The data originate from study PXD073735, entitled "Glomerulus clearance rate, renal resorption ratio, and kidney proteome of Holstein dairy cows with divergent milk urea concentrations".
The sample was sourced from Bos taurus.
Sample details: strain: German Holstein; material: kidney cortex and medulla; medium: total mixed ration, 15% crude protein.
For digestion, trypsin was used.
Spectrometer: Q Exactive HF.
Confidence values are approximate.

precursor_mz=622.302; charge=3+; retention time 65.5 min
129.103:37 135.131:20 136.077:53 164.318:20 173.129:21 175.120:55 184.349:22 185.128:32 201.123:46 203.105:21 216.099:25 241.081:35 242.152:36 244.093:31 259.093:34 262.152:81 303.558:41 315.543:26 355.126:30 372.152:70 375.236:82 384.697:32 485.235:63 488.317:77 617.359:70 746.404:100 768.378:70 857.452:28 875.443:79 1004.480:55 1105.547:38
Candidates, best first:
#1 NEQIQFTEEEELLSR 0.99
Modified residues: none; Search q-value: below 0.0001; Protein match: Carboxylic ester hydrolase (CES2, A0AAA9SR03); Order taken from the database: N1-E2, Q5-F6
Identified fragments:
129.103 37 unknown
135.131 20 unknown
136.077 53 unknown
164.318 20 unknown
173.129 21 int LS-CO
175.120 55 y1
184.349 22 unknown
185.128 32 unknown
201.123 46 int LS
203.105 21 unknown
216.099 25 a2
241.081 35 int EE-H2O
242.152 36 int QI
244.093 31 b2
259.093 34 int EE
262.152 81 y2
303.558 41 unknown
315.543 26 unknown
355.126 30 b3-NH3
372.152 70 b3
375.236 82 y3
384.697 32 unknown
485.235 63 b4
488.317 77 y4
617.359 70 y5
746.404 100 y6
768.378 70 unknown
857.452 28 y7-H2O
875.443 79 y7
1004.480 55 y8
1105.547 38 y9